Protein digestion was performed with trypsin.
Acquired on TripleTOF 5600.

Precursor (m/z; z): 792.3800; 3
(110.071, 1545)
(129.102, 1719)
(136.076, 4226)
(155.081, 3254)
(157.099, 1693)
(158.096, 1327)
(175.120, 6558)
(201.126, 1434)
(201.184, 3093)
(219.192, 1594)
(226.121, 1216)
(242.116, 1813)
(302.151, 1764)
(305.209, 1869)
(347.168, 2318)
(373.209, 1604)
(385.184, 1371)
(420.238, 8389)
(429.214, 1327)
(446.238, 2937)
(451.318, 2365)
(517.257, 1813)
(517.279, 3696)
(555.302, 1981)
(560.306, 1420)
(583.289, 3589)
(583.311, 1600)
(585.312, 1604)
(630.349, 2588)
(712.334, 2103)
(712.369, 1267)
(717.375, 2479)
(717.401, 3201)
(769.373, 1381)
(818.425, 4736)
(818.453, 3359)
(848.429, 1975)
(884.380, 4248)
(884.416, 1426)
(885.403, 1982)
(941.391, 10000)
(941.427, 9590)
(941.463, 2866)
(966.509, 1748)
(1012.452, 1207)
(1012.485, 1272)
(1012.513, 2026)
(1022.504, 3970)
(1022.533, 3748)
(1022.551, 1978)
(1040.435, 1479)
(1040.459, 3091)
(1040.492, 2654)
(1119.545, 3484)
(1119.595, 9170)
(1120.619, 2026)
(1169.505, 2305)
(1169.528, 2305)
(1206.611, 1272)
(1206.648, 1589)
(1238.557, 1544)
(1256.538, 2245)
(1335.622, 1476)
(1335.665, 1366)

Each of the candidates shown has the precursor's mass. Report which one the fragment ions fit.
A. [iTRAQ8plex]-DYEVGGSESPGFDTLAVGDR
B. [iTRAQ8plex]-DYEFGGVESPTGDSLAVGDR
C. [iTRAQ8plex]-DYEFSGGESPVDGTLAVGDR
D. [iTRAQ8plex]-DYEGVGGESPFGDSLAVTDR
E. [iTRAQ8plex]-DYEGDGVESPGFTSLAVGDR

Candidate E. The counts of b and y ions that match are 9 for A, 9 for B, 8 for C, 5 for D and 20 for E.

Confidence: almost certain, 99%
Annotation: y1 = 175.12, y3 = 347.17, y4 = 446.24, y5 = 517.28, y6 = 630.35, y7 = 717.40, y8 = 818.43, y10 = 1022.53, y11 = 1119.60, y11^2+ = 560.31, y12 = 1206.61, y13 = 1335.67, b1 = 420.24, b2 = 583.31, b3 = 712.33, b4 = 769.37, b5 = 884.38, b6 = 941.43, b7 = 1040.49, b8 = 1169.53, b9 = 1256.54, y1-NH3 = 158.10, y4-NH3 = 429.21, b9-H2O = 1238.56, b10-H2O = 1335.62, a2 = 555.30, int(GV-CO) = 129.10, int(PG) = 155.08, int(GV) = 157.10, int(SL) = 201.13, int(SPG) = 242.12, int(PGF) = 302.15, int(TSLA) = 373.21, immonium Y = 136.08